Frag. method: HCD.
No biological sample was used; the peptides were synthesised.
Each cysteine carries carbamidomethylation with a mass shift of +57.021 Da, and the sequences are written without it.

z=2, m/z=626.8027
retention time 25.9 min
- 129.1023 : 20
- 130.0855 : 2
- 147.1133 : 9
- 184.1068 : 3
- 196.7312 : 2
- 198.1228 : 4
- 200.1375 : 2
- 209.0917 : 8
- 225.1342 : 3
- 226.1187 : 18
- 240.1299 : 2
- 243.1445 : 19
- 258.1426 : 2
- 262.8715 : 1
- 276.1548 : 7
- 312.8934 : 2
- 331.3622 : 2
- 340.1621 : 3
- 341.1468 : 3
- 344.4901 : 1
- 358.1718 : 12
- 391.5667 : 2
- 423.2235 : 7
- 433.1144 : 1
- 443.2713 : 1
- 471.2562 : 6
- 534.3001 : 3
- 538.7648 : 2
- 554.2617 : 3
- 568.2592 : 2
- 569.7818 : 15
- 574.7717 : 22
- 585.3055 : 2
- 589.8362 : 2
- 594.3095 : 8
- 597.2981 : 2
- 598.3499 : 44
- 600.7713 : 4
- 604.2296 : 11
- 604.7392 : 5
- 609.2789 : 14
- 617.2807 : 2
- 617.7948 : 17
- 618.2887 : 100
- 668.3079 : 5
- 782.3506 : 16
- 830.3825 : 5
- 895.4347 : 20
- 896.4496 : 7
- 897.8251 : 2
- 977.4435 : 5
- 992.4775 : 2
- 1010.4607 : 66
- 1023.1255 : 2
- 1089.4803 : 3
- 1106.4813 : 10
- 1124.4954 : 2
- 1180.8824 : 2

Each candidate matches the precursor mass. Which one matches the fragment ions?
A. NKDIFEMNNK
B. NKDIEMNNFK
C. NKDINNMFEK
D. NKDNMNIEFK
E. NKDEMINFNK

NKDINNMFEK, listed as C.

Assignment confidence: 0.99
Fragment assignments: 129.1023: y_1-H2O, 130.0855: y_1-NH3, 147.1133: y_1, 225.1342: b_2-H2O, 226.1187: b_2-NH3, 243.1445: b_2, 258.1426: y_2-H2O, 276.1548: y_2, 340.1621: b_3-H2O, 341.1468: b_3-NH3, 358.1718: b_3, 423.2235: y_3, 471.2562: b_4, 554.2617: y_4, 569.7818: y_9^2+, 617.7948: precursor-H2O^2+, 618.2887: precursor-NH3^2+, 668.3079: y_5, 782.3506: y_6, 830.3825: b_7, 895.4347: y_7, 977.4435: b_8, 1010.4607: y_8